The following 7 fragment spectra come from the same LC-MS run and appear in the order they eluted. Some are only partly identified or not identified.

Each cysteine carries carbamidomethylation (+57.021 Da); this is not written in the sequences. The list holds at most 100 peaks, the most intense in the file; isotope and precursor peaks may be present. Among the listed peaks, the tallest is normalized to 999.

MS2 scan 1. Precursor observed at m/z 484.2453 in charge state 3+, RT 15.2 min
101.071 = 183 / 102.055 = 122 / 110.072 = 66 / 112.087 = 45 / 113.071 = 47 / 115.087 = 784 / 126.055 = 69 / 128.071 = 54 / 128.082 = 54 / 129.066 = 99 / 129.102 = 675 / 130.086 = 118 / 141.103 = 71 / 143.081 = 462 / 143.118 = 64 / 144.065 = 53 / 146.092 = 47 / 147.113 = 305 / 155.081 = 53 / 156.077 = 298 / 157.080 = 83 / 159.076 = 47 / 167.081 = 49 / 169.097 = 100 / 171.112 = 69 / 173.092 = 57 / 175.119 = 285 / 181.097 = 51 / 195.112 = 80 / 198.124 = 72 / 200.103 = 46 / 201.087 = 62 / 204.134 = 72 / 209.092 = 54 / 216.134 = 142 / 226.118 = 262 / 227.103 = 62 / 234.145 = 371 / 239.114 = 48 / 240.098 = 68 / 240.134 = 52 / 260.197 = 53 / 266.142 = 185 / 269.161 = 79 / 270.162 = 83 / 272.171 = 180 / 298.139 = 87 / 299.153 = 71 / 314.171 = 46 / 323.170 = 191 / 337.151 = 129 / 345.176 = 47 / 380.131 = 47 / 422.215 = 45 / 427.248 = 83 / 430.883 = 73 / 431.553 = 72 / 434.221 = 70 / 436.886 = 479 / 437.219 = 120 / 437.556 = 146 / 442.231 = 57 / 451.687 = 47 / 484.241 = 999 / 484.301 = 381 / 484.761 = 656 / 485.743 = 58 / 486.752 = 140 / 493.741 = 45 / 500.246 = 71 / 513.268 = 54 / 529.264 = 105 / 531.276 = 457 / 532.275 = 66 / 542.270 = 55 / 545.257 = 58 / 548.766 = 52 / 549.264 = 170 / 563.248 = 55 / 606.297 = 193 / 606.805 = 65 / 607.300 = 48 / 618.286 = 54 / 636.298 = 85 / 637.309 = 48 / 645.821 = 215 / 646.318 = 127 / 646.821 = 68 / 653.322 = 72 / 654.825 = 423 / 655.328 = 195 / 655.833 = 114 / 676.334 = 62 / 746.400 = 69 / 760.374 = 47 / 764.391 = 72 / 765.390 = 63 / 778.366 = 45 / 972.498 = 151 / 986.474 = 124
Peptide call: no peptide assigned

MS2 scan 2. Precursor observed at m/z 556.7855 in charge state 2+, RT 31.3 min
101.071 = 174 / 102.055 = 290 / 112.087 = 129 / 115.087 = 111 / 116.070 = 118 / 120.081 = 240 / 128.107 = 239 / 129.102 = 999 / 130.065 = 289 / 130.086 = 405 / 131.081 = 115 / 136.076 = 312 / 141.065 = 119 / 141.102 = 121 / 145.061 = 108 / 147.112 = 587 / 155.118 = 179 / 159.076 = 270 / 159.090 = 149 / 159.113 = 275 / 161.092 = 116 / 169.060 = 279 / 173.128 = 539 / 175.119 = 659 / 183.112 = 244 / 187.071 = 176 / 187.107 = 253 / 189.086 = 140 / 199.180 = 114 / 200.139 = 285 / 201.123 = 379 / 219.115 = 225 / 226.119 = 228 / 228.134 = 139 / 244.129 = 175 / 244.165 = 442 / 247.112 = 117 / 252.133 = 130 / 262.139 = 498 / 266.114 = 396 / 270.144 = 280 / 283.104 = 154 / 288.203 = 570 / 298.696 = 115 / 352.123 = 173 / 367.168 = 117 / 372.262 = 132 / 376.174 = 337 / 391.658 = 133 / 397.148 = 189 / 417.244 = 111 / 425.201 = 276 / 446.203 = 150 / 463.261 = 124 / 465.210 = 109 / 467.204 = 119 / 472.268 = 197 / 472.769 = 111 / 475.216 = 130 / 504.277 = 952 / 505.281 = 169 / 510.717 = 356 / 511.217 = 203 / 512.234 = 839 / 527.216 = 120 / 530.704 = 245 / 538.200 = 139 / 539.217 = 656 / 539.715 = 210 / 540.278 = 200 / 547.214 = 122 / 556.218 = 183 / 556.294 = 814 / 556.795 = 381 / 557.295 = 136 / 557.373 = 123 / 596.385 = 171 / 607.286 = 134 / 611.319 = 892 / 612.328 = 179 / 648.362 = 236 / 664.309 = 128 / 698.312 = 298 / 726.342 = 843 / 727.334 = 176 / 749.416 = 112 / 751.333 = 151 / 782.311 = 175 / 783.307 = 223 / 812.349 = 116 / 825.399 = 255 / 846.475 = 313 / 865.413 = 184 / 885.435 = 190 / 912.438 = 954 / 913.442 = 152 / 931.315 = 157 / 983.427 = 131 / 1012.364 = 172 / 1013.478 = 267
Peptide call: VTSVDATYTR
Reliability: 95%
Ions assigned:
| m/z | ion |
|---|---|
| 112.087 | immonium R-NH3 |
| 136.076 | immonium Y |
| 173.128 | a(2) |
| 175.119 | y(1) |
| 183.112 | b(2)-H2O |
| 201.123 | b(2) |
| 270.144 | b(3)-H2O |
| 540.278 | y(4) |
| 611.319 | y(5) |
| 612.328 | y(5) M+1 |
| 726.342 | y(6) |
| 825.399 | y(7) |
| 912.438 | y(8) |
| 913.442 | y(8) M+1 |
| 1013.478 | y(9) |
Probable second peptide in the scan: EGNNWSYDK [z=2] - y(1) 147.112, b(2) 187.071, y(2) 262.139, y(3) 425.201, y(4) 512.234, y(5) 698.312, y(6) 812.349

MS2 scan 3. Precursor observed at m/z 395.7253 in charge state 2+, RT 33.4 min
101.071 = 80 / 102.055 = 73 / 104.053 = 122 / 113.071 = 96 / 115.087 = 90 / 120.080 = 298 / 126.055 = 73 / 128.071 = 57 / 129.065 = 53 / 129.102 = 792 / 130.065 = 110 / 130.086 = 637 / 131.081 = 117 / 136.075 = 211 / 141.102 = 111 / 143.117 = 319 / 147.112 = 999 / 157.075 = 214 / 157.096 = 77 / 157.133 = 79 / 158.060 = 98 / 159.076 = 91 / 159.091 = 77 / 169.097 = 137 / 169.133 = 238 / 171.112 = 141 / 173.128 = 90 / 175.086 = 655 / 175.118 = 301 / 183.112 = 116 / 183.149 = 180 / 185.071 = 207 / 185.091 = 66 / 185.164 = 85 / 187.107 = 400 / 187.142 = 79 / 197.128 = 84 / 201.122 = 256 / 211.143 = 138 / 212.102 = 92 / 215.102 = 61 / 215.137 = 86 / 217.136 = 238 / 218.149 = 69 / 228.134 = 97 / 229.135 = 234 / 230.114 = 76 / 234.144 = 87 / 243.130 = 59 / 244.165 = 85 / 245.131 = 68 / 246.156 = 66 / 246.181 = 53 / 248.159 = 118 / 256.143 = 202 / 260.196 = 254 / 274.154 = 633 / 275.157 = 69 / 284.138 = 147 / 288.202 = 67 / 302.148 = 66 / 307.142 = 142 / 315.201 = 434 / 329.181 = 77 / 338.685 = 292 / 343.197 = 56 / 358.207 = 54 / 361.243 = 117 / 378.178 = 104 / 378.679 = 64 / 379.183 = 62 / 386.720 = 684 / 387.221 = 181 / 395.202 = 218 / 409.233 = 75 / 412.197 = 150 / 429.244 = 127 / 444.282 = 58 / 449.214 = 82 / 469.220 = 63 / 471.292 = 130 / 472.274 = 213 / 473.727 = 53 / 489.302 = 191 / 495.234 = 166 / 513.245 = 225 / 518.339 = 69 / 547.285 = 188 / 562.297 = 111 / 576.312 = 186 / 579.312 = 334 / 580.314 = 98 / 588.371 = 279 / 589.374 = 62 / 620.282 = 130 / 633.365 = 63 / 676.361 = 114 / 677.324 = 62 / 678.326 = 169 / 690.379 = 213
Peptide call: none found

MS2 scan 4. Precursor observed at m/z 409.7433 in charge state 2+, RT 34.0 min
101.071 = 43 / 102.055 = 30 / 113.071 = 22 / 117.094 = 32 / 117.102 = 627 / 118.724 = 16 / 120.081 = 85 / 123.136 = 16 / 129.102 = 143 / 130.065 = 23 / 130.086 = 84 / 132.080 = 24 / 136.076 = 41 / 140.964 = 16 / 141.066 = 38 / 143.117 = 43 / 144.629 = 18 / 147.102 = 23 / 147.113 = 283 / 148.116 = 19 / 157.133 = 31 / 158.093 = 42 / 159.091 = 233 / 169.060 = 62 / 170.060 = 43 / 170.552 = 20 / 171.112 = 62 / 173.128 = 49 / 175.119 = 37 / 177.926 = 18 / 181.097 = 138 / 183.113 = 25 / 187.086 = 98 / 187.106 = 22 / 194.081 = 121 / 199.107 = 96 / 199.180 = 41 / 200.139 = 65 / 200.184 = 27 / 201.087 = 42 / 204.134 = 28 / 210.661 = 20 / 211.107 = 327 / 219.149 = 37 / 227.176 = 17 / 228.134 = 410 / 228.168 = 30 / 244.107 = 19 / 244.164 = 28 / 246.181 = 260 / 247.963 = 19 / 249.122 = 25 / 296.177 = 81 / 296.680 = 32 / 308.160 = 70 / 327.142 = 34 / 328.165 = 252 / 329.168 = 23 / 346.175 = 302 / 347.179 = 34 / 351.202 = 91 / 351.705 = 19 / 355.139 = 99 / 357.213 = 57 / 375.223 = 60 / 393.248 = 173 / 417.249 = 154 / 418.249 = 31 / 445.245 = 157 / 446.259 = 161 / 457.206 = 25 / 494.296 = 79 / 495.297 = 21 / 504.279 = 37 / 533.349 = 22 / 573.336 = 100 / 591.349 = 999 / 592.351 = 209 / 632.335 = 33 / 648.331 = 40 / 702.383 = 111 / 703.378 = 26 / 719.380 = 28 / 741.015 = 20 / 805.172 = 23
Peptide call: VQPTFVK
Reliability: 95%
Ions assigned:
| m/z | ion |
|---|---|
| 101.071 | immonium Q |
| 120.081 | immonium F |
| 129.102 | y(1)-H2O |
| 130.086 | y(1)-NH3 |
| 147.113 | y(1) |
| 148.116 | y(1) M+1 |
| 171.112 | internal PT-CO |
| 181.097 | internal PT-H2O |
| 199.107 | internal PT |
| 200.139 | a(2) |
| 211.107 | b(2)-NH3 |
| 228.134 | b(2) |
| 228.168 | y(2)-H2O |
| 246.181 | y(2) |
| 249.122 | internal TF |
| 296.177 | y(5)++ |
| 296.680 | y(5)++ M+1 |
| 308.160 | b(3)-NH3 |
| 328.165 | internal PTF-H2O |
| 329.168 | internal PTF-H2O M+1 |
| 346.175 | internal PTF |
| 347.179 | internal PTF M+1 |
| 351.202 | y(6)-H2O++ |
| 351.705 | y(6)-H2O++ M+1 |
| 393.248 | y(3) |
| 445.245 | internal PTFV |
| 494.296 | y(4) |
| 495.297 | y(4) M+1 |
| 573.336 | y(5)-H2O |
| 591.349 | y(5) |
| 592.351 | y(5) M+1 |
| 702.383 | y(6)-NH3 |

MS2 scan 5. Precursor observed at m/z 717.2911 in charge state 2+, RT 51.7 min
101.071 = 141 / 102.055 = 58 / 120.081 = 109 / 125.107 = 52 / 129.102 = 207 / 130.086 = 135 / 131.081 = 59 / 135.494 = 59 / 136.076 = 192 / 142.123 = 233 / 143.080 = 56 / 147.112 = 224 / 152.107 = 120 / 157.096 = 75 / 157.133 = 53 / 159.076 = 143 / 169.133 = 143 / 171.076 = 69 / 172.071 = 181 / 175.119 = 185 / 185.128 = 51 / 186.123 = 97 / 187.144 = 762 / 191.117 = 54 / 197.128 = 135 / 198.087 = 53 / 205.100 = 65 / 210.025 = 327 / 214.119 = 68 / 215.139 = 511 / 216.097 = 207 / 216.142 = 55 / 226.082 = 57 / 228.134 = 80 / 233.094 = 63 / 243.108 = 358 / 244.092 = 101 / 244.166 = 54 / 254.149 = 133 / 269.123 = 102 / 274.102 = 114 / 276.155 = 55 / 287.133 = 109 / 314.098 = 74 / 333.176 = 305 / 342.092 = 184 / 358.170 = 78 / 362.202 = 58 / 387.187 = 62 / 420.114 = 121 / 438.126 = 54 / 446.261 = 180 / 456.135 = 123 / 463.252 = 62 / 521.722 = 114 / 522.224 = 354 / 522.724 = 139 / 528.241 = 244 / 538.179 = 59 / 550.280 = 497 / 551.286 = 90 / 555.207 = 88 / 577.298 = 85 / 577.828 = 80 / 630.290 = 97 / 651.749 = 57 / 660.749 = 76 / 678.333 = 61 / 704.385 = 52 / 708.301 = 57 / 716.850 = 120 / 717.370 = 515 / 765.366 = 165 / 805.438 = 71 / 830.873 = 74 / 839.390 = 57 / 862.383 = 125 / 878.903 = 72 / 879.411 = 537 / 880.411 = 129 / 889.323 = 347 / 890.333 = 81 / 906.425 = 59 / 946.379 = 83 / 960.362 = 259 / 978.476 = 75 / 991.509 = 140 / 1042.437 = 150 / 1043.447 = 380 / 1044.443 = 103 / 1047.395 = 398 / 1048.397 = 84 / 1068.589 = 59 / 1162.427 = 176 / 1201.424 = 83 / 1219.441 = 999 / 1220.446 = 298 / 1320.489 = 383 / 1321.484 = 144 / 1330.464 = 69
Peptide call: unknown

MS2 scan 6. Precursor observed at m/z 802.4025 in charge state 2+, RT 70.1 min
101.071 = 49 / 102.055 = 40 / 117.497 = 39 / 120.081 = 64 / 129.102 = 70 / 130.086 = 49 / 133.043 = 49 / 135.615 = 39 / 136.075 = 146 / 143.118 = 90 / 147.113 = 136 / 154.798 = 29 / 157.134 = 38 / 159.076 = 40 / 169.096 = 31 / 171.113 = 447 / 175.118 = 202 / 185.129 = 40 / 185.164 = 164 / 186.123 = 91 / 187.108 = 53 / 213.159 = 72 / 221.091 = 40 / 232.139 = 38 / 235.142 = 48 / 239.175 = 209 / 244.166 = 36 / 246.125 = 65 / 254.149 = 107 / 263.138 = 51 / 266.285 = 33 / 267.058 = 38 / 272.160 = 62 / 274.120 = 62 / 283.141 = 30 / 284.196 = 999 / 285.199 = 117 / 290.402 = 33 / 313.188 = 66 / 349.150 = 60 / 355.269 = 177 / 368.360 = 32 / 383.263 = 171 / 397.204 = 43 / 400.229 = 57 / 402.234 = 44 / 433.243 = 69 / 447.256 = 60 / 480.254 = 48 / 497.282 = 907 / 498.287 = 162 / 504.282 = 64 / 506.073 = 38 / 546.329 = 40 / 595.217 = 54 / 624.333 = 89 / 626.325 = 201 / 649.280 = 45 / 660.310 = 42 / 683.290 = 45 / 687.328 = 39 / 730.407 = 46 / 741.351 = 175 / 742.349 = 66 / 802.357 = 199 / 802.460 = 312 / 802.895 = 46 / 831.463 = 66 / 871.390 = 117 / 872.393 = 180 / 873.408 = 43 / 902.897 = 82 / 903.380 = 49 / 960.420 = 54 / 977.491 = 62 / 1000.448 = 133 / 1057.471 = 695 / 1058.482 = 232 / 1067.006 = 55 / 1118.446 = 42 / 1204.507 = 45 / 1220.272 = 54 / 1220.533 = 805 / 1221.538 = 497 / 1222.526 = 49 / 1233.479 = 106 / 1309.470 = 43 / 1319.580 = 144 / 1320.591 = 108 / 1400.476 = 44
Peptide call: no peptide assigned

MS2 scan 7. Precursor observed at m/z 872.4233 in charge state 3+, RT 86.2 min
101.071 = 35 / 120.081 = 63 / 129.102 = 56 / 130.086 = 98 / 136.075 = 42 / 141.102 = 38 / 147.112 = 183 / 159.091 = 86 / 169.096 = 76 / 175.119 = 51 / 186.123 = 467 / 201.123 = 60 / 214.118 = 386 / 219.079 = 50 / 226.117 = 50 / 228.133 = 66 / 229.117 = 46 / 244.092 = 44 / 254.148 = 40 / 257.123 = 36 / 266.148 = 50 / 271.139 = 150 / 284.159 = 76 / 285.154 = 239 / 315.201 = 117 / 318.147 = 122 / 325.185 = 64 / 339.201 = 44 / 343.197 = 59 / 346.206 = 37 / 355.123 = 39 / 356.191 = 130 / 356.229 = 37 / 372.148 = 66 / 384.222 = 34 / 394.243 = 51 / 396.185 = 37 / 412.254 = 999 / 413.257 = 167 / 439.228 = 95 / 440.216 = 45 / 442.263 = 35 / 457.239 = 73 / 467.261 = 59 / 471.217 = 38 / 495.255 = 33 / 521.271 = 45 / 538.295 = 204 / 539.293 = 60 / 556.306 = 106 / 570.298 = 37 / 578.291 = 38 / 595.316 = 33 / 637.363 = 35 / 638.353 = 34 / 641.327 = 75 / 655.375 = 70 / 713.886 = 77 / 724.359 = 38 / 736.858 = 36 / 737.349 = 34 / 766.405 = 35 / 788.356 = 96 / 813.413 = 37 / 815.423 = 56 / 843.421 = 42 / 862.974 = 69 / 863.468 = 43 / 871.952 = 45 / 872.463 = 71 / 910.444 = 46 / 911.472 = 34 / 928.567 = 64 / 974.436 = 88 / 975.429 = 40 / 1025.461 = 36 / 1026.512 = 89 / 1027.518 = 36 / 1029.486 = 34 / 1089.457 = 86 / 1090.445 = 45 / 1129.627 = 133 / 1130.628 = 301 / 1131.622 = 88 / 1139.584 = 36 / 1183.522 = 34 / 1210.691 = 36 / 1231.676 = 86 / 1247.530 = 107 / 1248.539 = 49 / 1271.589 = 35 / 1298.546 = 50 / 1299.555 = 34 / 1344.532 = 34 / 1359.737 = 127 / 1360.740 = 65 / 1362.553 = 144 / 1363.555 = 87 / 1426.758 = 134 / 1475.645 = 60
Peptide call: none found

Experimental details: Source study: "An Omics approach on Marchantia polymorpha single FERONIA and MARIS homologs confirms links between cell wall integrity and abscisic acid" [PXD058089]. The analysed material came from Marchantia polymorpha. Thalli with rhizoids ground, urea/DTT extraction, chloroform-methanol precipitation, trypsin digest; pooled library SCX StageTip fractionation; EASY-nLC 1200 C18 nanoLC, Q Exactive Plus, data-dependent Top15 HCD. The sample: run type: fraction series; material: thallus with rhizoids; pooled conditions: Tak-1, Tak-2, Mpfer-1, Mpmri-1; extract: strong cation exchange fractionation; fraction: SCX fraction 5. The enzyme used for digestion was trypsin. Peptides were fragmented with HCD and the spectra were recorded on Q Exactive Plus.